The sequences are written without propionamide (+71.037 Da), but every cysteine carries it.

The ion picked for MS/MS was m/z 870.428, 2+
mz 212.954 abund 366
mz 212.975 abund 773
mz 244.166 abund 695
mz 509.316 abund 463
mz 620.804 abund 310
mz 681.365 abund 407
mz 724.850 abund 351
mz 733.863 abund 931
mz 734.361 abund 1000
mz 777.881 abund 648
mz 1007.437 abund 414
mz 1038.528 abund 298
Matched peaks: 244.166 [y(2)] | 509.316 [y(4)] | 681.365 [y(6)] | 1038.528 [y(9)] | 620.804 [y(11)²⁺] | 733.863 [y(13)²⁺] | 724.850 [y(13)-H2O²⁺] | 734.361 [y(13)²⁺+i]
Peptide: VSSPETTEEVGDHKPK
Confidence: 0.90
Alternatives: nothing close
Modified residues: none
Bond coverage: 6 of 15
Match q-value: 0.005
Source protein: Na(+)/H(+) exchange regulatory cofactor NHE-RF3 (PDZK1, Q3T0X8)
Observed mass: 1738.841 Da
Cleavage: one end was not made by the enzyme

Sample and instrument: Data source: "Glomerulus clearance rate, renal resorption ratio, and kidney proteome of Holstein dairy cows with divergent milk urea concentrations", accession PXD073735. Source organism: Bos taurus. Sample conditions: strain: German Holstein; material: kidney cortex and medulla; medium: total mixed ration, 15% crude protein. The peptides result from digestion with trypsin. Acquired on Q Exactive HF.